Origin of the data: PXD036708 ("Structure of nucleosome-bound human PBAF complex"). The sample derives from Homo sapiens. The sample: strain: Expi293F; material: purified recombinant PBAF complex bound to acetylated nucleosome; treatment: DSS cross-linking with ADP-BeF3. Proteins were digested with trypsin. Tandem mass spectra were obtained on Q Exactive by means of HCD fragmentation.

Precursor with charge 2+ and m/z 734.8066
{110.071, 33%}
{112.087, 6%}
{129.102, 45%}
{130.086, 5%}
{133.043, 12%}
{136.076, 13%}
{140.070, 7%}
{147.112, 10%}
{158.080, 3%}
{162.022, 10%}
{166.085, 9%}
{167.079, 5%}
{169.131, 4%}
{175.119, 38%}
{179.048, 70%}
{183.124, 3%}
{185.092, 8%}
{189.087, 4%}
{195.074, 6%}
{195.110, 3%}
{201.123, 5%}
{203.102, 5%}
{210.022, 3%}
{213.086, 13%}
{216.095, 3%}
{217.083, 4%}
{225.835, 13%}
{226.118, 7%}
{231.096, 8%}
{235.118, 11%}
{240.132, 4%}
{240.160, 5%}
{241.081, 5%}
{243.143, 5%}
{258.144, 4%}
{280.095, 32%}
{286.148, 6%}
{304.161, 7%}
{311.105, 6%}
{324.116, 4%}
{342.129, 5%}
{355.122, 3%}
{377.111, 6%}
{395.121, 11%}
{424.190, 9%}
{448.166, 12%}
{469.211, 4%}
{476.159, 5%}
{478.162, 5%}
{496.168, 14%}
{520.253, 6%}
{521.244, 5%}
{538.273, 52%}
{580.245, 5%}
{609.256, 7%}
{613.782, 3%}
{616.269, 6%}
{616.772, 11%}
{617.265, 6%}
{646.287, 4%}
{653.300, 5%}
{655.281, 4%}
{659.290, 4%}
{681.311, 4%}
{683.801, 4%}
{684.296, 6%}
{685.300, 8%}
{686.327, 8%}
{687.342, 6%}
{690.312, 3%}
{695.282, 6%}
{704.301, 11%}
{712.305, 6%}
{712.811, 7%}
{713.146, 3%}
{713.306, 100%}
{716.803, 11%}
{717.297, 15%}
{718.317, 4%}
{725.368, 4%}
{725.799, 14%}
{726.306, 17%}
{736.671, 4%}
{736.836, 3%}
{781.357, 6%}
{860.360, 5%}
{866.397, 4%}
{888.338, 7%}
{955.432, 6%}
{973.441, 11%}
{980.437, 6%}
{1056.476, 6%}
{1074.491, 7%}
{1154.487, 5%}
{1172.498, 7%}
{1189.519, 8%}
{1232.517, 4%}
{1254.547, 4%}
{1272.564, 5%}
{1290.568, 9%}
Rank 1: ETEENKELTDTC(cam)
Match confidence: very high
Modified residues: carbamidomethylation on C12 | Theoretical neutral mass: 1467.6035 Da | Intensity explained: 40% | Protein: SWI/SNF complex subunit SMARCC1 (SMARCC1, Q92922) | Neutral mass: 1467.599 Da | Residues whose order the peaks leave open: E1-T2, K6-E7
Marked peaks: y1 +C(cam) = 179.048, y2 +T = 280.095, y3 +D = 395.121, y4 +T = 496.168, y5 +L = 609.256, y7 +KE = 866.397, y8 +N = 980.437, b2 +ET = 231.096, b7 = 860.360, b8 +L = 973.441, b9 +T = 1074.491, b10 +D = 1189.519, b11 +T = 1290.568, y3-H2O = 377.111, y4-H2O = 478.162, b2-H2O = 213.086, b3-H2O = 342.129, b6-H2O = 713.306, b8-H2O = 955.432, b9-H2O = 1056.476, b10-NH3 = 1172.498, b11-H2O = 1272.564, a2 = 203.102, precursor-H2O 2+ = 725.799, imm(C(cam)) = 133.043, precursor-H2O 2+ isotope = 726.306